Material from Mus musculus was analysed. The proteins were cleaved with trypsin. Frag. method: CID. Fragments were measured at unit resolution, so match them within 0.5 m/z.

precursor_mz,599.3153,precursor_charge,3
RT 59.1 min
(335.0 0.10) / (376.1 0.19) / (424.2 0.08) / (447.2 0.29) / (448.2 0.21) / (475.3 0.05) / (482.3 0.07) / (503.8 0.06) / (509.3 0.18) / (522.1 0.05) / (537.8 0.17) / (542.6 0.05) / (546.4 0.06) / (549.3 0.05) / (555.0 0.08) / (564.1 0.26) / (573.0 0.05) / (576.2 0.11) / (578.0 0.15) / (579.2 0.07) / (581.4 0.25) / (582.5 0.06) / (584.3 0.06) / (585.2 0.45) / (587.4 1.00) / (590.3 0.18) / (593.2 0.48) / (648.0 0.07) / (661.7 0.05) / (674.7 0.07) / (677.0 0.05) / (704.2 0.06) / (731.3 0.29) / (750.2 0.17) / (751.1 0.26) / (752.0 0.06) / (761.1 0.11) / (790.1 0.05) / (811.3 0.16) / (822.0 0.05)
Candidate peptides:
  [TMT6plex]-VSFNLGSTGQQIC[Carbamidomethyl]R [secure, 99%]
Modified residues: a TMT 6/10/11-plex tag on the N-terminus and carbamidomethylation on C13; Molecular formula: C73[13C]4H127N22[15N]O24S; Calculated mass: 1794.9250 Da; Precursor error: -0.5 ppm; Explained intensity: 28%; Backbone bonds with an ion: 7 of 13; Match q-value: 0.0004; From protein: Protein phosphatase 1E (Ppm1e, Q80TL0); Location: 623-636; Species: Mus musculus; Measured neutral mass: 1794.924 Da; Order taken from the database: V1-L5, S7-T8, Q11-I12
Marked peaks:
- y2, 335.0
- y4, 576.2
- y5, 704.2
- y6, 761.1
- y8++, 475.3
- y9++, 503.8
- b12++, 731.3
- b13++, 811.3
- b8-H2O++, 509.3
- b9-H2O++, 537.8
- parent-H2O+++, 593.2